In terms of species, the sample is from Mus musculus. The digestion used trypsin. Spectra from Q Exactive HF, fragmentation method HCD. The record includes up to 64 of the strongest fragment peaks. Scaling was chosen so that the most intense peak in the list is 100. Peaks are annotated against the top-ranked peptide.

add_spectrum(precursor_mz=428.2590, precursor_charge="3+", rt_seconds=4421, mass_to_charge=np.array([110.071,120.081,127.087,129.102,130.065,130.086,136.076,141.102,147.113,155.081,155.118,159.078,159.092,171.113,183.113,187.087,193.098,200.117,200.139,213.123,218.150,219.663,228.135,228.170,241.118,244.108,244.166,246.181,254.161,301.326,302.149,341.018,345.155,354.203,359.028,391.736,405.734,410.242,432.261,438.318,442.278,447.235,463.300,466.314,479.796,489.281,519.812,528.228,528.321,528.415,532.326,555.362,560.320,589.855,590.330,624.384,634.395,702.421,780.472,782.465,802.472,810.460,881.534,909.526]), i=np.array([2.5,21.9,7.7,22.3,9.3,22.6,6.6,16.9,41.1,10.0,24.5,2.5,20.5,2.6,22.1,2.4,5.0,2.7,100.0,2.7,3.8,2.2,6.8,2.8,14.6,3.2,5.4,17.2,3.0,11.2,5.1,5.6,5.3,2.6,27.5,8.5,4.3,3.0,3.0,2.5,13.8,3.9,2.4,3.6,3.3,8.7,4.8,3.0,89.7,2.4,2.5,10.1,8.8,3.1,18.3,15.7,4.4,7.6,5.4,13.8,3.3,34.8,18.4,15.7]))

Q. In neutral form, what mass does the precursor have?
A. 1281.755 Da; that is (m/z − 1.00728) times 3.

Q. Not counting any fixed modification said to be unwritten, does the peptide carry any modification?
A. No, there is none to report.

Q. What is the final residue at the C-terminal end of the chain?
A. Lysine, symbol K.

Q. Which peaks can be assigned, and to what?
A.
147.113 → y1 +K
246.181 → y2 +V
432.261 → y3 +W
489.281 → y4 +G
590.330 → y5 +T
479.796 → y8++ +RLV
528.321 → y9++ +P
228.135 → b2 +NI
129.102 → y1-H2O
130.086 → y1-NH3
228.170 → y2-H2O
519.812 → y9-NH3++
560.320 → b10-NH3++
200.139 → a2
159.078 → internal TG
244.108 → internal GW
254.161 → internal PR
345.155 → internal TGW
466.314 → internal PRLV
624.384 → internal PRLVTG
159.092 → immonium W

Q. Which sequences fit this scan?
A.
- NIPRLVTGWVK - very high

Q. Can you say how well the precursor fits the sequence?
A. Calc. m/z 428.2592, error -0.4 ppm.

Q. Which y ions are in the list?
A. y1, y2, y3, y4, y5, y8 and y9.

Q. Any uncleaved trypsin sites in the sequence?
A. The number of missed sites is 1: after R4.